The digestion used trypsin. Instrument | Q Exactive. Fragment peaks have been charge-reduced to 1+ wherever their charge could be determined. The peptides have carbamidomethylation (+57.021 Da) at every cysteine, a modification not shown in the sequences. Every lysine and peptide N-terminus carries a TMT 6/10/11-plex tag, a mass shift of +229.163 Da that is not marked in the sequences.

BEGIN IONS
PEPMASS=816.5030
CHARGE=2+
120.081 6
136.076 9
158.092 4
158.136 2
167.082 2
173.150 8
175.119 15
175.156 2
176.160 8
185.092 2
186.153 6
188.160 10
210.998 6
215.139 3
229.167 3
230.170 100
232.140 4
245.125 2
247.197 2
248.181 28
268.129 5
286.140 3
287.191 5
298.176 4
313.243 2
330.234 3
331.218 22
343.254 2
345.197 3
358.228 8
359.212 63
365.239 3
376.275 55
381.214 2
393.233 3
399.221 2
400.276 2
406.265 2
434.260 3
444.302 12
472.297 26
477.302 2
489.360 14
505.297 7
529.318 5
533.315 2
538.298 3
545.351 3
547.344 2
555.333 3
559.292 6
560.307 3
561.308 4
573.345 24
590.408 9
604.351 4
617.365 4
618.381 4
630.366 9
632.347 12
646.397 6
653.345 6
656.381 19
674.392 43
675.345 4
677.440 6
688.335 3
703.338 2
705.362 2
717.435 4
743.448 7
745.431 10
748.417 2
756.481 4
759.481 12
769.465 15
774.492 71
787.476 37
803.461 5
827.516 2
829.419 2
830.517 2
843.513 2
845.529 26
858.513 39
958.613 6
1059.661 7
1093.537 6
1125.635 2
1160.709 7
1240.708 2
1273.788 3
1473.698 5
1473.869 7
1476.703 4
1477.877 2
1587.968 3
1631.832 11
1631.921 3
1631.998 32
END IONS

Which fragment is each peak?
y1 (376.28), y2 (489.36), y3 (590.41), y4 (677.44), y5 (774.49), y6 (845.53), y7 (958.61), y8 (1059.66), y9 (1160.71), y10 (1273.79), b1 (359.21), b2 (472.30), b3 (573.35), b4 (674.39), b5 (787.48), b6 (858.51), y5-H2O (756.48), y6-H2O (827.52), b3-H2O (555.33), b4-H2O (656.38), b5-H2O (769.47), b9-H2O (1125.64), a1 (331.22), a2 (444.30), a3 (545.35), a4 (646.40), a5 (759.48), a6 (830.52), prec (1632.00), int(PS-H2O) (167.08), int(PS) (185.09), int(IT) (215.14), int(PST-H2O) (268.13), int(PST) (286.14), int(PSTI) (399.22), tag ion (230.17)

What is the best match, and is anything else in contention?
EITTLAPSTIK (prob. 0.99)

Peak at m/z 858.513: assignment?
Identity of m/z 858.513: b6 - the first 6 residues (EITTLA), charge 1+.

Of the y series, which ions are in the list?
y1, y2, y3, y4, y5, y6, y7, y8, y9 and y10.

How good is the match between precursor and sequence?
m/z calculated: 816.5028. Resulting error: +0.2 ppm.